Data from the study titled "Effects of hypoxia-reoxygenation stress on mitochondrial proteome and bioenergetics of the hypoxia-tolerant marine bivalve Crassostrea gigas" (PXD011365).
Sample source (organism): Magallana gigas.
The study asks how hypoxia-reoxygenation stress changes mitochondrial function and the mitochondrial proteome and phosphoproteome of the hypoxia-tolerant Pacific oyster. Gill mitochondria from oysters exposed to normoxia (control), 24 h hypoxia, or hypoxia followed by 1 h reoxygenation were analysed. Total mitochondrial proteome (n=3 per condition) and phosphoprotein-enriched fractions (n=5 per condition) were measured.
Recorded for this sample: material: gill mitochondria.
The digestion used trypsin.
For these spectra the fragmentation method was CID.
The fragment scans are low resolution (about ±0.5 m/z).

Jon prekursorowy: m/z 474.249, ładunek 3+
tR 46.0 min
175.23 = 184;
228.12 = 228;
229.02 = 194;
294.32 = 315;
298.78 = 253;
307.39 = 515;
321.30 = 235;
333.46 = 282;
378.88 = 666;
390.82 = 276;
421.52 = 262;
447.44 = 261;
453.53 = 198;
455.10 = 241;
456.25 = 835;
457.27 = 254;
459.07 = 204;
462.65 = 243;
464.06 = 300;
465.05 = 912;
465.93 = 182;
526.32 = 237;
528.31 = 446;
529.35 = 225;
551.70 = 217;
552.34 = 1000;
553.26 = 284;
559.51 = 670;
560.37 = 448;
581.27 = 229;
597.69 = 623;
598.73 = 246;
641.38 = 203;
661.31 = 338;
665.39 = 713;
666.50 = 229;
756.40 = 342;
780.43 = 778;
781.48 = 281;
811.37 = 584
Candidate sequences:
  VKDGQIDIEEFK - 0.99
PTMs: none
Elemental formula: C63H101N15O22
Monoisotopic mass: 1419.7246 Da
Bond coverage: 7 of 11
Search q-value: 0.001
Fragment matches: 552.34 = y4 | 780.43 = y6 | 665.39 = y5 | 378.88 = b7++ | 597.69 = y10++ | 528.31 = b5 | 756.40 = b7 | 661.31 = y11++ | 294.32 = y2 | 553.26 = y4 isotope | 333.46 = y5++ | 781.48 = y6 isotope | 390.82 = y6++ | 447.44 = y7++ | 321.30 = b6++ | 666.50 = y5 isotope | 228.12 = b2 | 641.38 = b6